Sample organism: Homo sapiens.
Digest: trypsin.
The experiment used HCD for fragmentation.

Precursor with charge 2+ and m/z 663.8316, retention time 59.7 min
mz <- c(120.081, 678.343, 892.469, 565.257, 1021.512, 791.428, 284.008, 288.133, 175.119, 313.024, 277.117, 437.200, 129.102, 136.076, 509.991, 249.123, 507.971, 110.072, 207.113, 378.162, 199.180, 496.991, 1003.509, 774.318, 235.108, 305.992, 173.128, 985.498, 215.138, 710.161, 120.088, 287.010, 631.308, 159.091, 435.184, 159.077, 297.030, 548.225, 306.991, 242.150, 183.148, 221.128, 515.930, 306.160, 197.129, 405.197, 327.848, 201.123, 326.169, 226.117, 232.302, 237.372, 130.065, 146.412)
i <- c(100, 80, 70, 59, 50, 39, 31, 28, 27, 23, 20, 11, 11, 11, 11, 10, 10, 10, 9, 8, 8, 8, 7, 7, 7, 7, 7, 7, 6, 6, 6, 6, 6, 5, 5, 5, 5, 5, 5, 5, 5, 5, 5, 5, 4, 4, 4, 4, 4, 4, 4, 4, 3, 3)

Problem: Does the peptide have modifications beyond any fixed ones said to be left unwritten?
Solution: Yes. On the peptide: deamidation on Q4.

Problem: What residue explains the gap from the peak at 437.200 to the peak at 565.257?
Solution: Here the gap is 128.057, a match for glutamine (Q) with its residue mass of 128.059.

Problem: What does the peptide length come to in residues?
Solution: Number of residues: 11.

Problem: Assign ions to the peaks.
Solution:
- y1 +R, 175.119
- y2 +M, 306.160
- y3 +M, 437.200
- y4 +Q, 565.257
- y5 +I, 678.343
- y6 +L, 791.428
- y7 +T, 892.469
- b2 +AS, 159.077
- b4 +FQ[Deamidated], 435.184
- b9, 1021.512
- y4-NH3, 548.225
- b3-H2O, 288.133
- b6-H2O, 631.308
- int(TL-H2O), 197.129
- int(SF-CO), 207.113
- int(TL), 215.138
- int(SF), 235.108
- int(IQ), 242.150
- int(FQ[Deamidated]-CO), 249.123
- int(FQ[Deamidated]), 277.117
- F immonium, 120.081

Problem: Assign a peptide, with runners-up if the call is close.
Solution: ASFQ[Deamidated]TLIQMMR
Est. probability: 99%